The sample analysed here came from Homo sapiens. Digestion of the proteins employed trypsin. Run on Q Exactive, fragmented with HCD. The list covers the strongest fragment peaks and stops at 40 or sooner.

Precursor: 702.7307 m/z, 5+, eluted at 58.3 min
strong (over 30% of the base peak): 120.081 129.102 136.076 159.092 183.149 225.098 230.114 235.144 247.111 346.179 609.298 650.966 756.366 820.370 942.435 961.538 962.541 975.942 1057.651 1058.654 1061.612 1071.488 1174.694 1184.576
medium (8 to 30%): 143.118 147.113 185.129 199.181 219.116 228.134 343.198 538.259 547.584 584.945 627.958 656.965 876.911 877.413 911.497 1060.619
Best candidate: SHFTDKETGQEHELIESM[Oxidation]PLLEWFANNYK
Reliability: probable, 90%
Calculated mass: 3508.6245 Da
Bond coverage: 12 of 28
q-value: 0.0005
From protein: Eukaryotic peptide chain release factor subunit 1 (ETF1, P62495)
Protein positions: 355-383
Precursor neutral mass: 3508.617 Da
Peak assignments: immonium F 120.08, immonium W 159.09, immonium Y 136.08, y(6) 756.37, y(1)-H2O 129.10, y(7) 942.44, y(5) 609.30, b(17)-H2O^2 975.94, b(2) 225.10, y(8) 1071.49, y(9) 1184.58, b(14)^2 820.37, b(15)^2 M+1 877.41, y(1) 147.11, y(4) 538.26, b(16)^3 627.96, b(15)^3 584.95, b(15)^2 876.91, b(17)^3 656.97